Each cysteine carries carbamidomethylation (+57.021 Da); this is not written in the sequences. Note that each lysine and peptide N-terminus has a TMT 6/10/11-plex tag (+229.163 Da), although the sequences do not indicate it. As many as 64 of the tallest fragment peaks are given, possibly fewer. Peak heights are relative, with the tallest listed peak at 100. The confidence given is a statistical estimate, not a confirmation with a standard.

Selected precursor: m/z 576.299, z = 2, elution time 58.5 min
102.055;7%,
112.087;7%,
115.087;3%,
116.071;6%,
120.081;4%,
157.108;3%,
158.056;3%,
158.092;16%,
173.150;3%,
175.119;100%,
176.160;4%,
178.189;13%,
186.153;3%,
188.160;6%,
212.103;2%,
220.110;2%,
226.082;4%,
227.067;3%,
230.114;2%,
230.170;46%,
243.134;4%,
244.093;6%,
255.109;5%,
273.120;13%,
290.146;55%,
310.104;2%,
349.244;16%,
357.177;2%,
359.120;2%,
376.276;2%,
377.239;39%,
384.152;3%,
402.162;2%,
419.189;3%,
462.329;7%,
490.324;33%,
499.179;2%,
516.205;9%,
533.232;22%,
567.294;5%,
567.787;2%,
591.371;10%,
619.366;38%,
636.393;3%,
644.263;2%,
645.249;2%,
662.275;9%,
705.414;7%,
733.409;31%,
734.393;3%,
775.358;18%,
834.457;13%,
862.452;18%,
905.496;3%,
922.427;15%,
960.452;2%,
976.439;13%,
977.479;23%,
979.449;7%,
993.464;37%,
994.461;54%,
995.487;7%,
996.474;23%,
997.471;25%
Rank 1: FLENEDR
Posterior probability: 0.99
Modified residues: only the fixed ones; Formula: C47[13C]4H79N12[15N]O17; Share of listed intensity explained: 69%; Species: Homo sapiens; Neutral mass: 1150.583 Da
Ions assigned: 175.119 y1 | 290.146 y2 | 230.170 whole tag | 377.239 b1 | 619.366 b3 | 490.324 b2 | 733.409 b4 | 977.479 b6 | 533.232 y4 | 775.358 y6 | 862.452 b5 | 158.092 y1-NH3 | 349.244 a1 | 273.120 y2-NH3 | 834.457 a5 | 591.371 a3 | 516.205 y4-NH3 | 662.275 y5 | 112.087 immonium R-NH3 | 462.329 a2 | 102.055 immonium E | 705.414 a4 | 244.093 EN internal | 567.294 precursor-H2O²⁺ | 226.082 EN-H2O internal | 243.134 LE internal | 120.081 immonium F | 419.189 y3 | 157.108 y1-H2O | 359.120 NED internal | 402.162 y3-NH3 | 960.452 b6-NH3 | 567.787 precursor-NH3²⁺ | 644.263 y5-H2O | 357.177 LEN internal | 645.249 y5-NH3

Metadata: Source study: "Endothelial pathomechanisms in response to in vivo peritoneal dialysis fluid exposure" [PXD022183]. Organism(s): Homo sapiens. Digest: trypsin. Which instrument and fragmentation? Q Exactive and HCD.